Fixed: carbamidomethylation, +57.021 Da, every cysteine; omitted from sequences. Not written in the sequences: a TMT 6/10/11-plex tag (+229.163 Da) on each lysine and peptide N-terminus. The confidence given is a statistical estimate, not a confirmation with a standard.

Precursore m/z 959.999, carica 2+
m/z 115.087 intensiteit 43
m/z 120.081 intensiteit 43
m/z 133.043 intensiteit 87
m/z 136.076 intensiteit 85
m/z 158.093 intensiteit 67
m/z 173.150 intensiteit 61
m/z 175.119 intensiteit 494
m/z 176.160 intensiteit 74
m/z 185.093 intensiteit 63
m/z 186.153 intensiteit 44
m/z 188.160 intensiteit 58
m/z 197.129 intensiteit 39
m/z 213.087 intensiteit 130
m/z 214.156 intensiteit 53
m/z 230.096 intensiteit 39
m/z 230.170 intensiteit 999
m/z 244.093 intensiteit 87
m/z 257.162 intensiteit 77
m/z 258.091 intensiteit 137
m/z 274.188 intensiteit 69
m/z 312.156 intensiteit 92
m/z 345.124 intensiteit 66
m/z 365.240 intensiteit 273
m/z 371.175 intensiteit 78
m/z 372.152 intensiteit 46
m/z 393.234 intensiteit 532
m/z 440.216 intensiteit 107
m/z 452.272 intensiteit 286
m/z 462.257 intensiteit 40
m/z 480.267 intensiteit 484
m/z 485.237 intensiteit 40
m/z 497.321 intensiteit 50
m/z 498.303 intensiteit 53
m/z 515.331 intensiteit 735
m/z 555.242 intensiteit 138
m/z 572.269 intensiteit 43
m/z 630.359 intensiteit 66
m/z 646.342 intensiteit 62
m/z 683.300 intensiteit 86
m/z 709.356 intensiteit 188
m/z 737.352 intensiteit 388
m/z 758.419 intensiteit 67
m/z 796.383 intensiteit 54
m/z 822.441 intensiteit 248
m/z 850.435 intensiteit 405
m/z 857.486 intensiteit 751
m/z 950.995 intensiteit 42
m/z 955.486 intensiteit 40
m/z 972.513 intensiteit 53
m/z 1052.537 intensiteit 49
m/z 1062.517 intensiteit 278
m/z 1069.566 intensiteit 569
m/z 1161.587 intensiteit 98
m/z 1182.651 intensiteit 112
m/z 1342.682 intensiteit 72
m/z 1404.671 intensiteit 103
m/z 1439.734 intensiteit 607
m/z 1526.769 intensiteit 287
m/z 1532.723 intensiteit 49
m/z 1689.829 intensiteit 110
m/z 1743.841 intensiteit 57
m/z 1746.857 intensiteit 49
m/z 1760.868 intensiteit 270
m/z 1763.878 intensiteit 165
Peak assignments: 175.119 -> y1, 274.188 -> y2, 515.331 -> y4, 630.359 -> y5, 758.419 -> y6, 857.486 -> y7, 972.513 -> y8, 1069.566 -> y9, 1182.651 -> y10, 1342.682 -> y11, 1439.734 -> y12, 1526.769 -> y13, 393.234 -> b1, 480.267 -> b2, 737.352 -> b4, 850.435 -> b5, 1062.517 -> b7, 1161.587 -> b8, 1404.671 -> b10, 1532.723 -> b11, 158.093 -> y1-NH3, 257.162 -> y2-NH3, 497.321 -> y4-H2O, 498.303 -> y4-NH3, 955.486 -> y8-NH3, 1052.537 -> y9-NH3, 462.257 -> b2-H2O, 365.240 -> a1, 452.272 -> a2, 709.356 -> a4, 822.441 -> a5, 950.995 -> precursor-H2O++, 185.093 -> internal SP, 213.087 -> internal PD, 230.096 -> internal PC-CO, 244.093 -> internal QD, 258.091 -> internal PC, 312.156 -> internal PDV, 345.124 -> internal SPC, 371.175 -> internal PCL, 372.152 -> internal QDQ, 440.216 -> internal PDVQ, 485.237 -> internal QDQI, 555.242 -> internal PDVQD, 683.300 -> internal PDVQDQ, 133.043 -> imm(C(cam)), 136.076 -> imm(Y), 230.170 -> cleaved tag
Best match: YSPCLPDVQDQIVR
Assignment confidence: 0.99
Mods: only the fixed ones | Chemical formula: C81[13C]4H136N21[15N]O26S | Calculated mass: 1917.9821 Da | Share of listed intensity explained: 89% | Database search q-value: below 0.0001 | Protein: Elongation factor G, mitochondrial (mEFG1, Q9VM33) | Position in protein: 714-727 | Organism: Drosophila melanogaster

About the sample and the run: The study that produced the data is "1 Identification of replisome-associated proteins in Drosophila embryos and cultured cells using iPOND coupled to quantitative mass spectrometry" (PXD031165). The sample originates from Drosophila melanogaster. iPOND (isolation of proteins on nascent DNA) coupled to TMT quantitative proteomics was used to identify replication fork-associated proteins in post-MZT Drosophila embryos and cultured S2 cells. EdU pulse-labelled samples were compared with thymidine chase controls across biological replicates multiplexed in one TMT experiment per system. Recorded for this sample: extract: iPOND streptavidin pull-down of EdU-labelled nascent chromatin; multiplexed conditions: EdU pulse and thymidine chase replicates. Digestion of the proteins employed trypsin. Ions fragmented via HCD.